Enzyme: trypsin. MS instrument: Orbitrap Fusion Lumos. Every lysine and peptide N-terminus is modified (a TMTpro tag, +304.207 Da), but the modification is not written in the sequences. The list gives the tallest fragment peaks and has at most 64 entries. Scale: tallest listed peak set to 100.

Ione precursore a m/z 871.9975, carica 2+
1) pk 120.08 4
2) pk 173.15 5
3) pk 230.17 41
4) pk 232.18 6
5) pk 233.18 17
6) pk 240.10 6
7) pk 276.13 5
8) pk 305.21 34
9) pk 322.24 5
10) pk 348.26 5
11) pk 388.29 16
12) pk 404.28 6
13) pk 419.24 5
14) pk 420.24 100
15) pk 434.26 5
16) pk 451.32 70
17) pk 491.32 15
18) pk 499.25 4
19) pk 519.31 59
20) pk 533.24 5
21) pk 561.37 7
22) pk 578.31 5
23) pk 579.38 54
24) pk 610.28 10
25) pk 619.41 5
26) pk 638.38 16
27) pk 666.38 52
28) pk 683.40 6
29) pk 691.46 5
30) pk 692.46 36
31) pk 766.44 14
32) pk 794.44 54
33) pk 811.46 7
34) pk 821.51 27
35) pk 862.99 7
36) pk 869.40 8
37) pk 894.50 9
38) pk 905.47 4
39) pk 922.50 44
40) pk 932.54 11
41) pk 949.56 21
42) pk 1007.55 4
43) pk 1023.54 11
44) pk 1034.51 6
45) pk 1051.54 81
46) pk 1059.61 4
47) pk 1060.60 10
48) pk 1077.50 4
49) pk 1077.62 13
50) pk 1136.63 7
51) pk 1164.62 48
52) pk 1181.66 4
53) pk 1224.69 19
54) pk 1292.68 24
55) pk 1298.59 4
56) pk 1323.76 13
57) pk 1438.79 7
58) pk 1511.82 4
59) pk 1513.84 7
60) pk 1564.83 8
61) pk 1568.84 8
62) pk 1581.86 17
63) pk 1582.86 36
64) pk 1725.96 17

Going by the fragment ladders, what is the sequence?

The precursor's neutral mass is 1741.980 Da, given m/z 871.9975 and charge 2+.

y series from the C-terminal end, starting value H2O + H+ (19.018):
y1 451.32: +432.30 = K(+304.21)
y2 579.38: +128.06 = Q
y3 692.46: +113.08 = L/I
y4 821.51: +129.05 = E
y5 949.56: +128.05 = Q
y6 1077.62: +128.06 = Q
y7 1224.69: +147.07 = F
y8 1323.76: +99.07 = V
The gap from the last y ion to the whole peptide (MH+) is 419.23, which corresponds to D with the terminal +304.21

From a start of one proton (1.007), the b ions read from the N-terminal end:
b1 420.24: +419.23 = D with the terminal +304.21
b2 519.31: +99.07 = V
b3 666.38: +147.07 = F
b4 794.44: +128.06 = Q
b5 922.50: +128.06 = Q
b6 1051.54: +129.04 = E
b7 1164.62: +113.08 = L/I
b8 1292.68: +128.06 = Q
End of the b ladder to MH+ - H2O: 432.30 = K(+304.21)

So the match is DVFQQEIQK, and its mass works out to 1741.986 Da. The masses do not tell L from I, so that choice is not read from the ladders.

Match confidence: near certain
Marked peaks: y1 = 451.32, y2 = 579.38, y3 = 692.46, y4 = 821.51, y5 = 949.56, y6 = 1077.62, y7 = 1224.69, y8 = 1323.76, b1 = 420.24, b2 = 519.31, b3 = 666.38, b4 = 794.44, b5 = 922.50, b6 = 1051.54, b7 = 1164.62, b8 = 1292.68, y2-H2O = 561.37, y5-NH3 = 932.54, y6-H2O = 1059.61, y6-NH3 = 1060.60, b5-NH3 = 905.47, b6-NH3 = 1034.51, a2 = 491.32, a3 = 638.38, a4 = 766.44, a5 = 894.50, a6 = 1023.54, a7 = 1136.63, p-H2O(2+) = 862.99, internal FQ = 276.13, internal QQEI = 499.25, internal FQQE = 533.24, immonium F = 120.08, whole tag = 305.21